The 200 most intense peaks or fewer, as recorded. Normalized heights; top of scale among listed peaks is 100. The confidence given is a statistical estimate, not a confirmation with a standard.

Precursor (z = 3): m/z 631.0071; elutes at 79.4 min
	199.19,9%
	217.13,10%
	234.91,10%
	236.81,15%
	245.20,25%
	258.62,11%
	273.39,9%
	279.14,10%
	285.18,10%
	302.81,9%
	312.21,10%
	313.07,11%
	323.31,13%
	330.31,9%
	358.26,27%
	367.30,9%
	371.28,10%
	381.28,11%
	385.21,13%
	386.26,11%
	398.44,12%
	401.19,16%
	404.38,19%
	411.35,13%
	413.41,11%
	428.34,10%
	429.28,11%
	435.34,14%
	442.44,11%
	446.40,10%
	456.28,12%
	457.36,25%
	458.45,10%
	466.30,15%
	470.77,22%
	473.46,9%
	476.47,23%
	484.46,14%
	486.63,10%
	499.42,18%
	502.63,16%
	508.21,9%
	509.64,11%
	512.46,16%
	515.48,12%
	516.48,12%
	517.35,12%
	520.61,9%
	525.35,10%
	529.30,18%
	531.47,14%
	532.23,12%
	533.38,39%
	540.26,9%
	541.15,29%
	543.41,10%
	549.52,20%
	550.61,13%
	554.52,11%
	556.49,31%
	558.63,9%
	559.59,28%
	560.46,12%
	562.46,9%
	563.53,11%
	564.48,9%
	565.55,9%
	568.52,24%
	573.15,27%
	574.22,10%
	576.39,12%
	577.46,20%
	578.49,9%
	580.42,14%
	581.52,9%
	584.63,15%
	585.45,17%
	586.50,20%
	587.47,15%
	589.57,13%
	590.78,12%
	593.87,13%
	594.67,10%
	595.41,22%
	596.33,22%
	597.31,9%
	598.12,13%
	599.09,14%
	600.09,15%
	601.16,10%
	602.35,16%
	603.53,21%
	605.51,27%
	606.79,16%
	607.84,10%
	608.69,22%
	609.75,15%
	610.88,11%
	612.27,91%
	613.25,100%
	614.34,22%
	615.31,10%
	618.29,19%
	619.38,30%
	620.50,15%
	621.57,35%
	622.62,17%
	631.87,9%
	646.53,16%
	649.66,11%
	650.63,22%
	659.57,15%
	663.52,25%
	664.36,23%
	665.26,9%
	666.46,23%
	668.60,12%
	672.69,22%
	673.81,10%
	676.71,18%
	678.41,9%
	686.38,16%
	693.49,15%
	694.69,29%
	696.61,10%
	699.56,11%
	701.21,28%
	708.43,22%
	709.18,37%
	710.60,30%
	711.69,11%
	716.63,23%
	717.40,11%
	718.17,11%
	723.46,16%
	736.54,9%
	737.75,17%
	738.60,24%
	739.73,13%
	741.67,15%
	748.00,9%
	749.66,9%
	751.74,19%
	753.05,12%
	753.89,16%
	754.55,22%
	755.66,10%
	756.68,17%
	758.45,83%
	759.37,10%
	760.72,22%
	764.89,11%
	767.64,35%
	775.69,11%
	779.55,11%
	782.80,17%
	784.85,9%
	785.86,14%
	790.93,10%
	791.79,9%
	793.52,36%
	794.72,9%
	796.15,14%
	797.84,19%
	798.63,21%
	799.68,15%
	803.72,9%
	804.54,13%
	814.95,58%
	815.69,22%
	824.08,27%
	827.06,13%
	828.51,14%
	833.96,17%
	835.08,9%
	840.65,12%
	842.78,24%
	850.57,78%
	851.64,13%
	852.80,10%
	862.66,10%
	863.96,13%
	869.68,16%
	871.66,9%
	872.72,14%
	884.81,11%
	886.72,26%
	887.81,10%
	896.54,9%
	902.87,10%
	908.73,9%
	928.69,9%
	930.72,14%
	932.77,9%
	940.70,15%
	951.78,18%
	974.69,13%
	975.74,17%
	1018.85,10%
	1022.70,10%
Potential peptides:
1) DEIVVTVIATGFIEQEK [near certain]
Mods: none; Precursor mass error: +0.5 ppm; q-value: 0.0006; From protein: Cell division protein FtsZ (ftsZ, P17865); Protein positions: 304-320; Species: Bacillus subtilis; Precursor neutral mass: 1889.999 Da; Residues whose order the peaks leave open: D1-E2, T6-I8, Q15-K17
Assignments: 404.38 (y3) | 533.38 (y4) | 646.53 (y5) | 793.52 (y6) | 850.57 (y7) | 1022.70 (y9) | 718.17 (y13++) | 767.64 (y14++) | 245.20 (b2) | 358.26 (b3) | 457.36 (b4) | 556.49 (b5) | 940.70 (b9) | 330.31 (a3) | 458.45 (b4 M+1) | 794.72 (y6 M+1) | 851.64 (y7 M+1)

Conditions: The biological source of the sample is Bacillus subtilis subsp. subtilis str. 168. Protein digestion was performed with trypsin. Peptides were fragmented with CID. MS2 resolution: low (0.5 m/z tolerance).